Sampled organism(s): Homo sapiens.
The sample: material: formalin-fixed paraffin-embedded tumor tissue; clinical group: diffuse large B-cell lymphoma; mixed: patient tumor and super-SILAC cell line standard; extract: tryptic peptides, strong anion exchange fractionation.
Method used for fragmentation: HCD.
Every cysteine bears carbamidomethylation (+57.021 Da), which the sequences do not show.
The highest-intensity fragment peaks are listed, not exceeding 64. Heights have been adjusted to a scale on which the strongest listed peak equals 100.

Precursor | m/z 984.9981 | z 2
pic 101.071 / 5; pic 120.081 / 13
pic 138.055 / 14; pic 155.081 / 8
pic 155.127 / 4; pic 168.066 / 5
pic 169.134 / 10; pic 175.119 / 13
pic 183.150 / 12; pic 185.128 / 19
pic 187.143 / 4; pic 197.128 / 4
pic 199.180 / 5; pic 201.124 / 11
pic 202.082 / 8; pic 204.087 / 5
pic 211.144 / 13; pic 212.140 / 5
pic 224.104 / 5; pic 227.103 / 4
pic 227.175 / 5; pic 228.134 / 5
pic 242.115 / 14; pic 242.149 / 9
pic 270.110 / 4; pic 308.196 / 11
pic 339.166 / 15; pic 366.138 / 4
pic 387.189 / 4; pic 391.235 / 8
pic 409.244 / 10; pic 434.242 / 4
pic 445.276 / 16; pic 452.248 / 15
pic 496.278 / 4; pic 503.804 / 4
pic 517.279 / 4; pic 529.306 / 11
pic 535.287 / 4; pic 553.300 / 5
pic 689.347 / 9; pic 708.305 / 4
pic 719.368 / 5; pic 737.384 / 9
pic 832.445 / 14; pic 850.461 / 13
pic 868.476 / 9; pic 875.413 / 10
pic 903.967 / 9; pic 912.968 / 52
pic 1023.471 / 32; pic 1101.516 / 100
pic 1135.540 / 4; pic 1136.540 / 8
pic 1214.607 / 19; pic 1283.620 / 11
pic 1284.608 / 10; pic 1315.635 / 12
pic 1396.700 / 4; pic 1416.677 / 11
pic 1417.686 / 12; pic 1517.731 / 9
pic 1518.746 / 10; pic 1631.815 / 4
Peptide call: SGPPLTTTLPEWCGPISR (99%)
Formula: C87H137N23O27S; Theoretical neutral mass: 1967.9775 Da; Mass error: +2.1 ppm; Bonds covered: 12 of 17; From protein: Sodium/hydrogen exchanger 9 (SLC9A9, Q8IVB4); Location: 544-561; Neutral mass: 1967.982 Da; Order taken from the database: S1-G2, P10-E11, G14-S17
Matched peaks:
1101.516: y9
912.968: y16^2
1214.607: y10
452.248: b5
339.166: b4
242.115: b3
175.119: y1
211.144: internal-PL
850.461: b9-H2O
183.150: internal-PL-CO
1315.635: y11
1417.686: y12 isotope
201.124: internal-IS
308.196: internal-PPL
529.306: y5
1416.677: y12
409.244: internal-PPLT
1518.746: y13 isotope
875.413: y7
1517.731: y13
868.476: b9
737.384: b8-H2O
903.967: y16-H2O^2
689.347: y6
155.081: internal-GP
224.104: b3-H2O
553.300: b6
227.103: internal-PE
434.242: b5-H2O
535.287: b6-H2O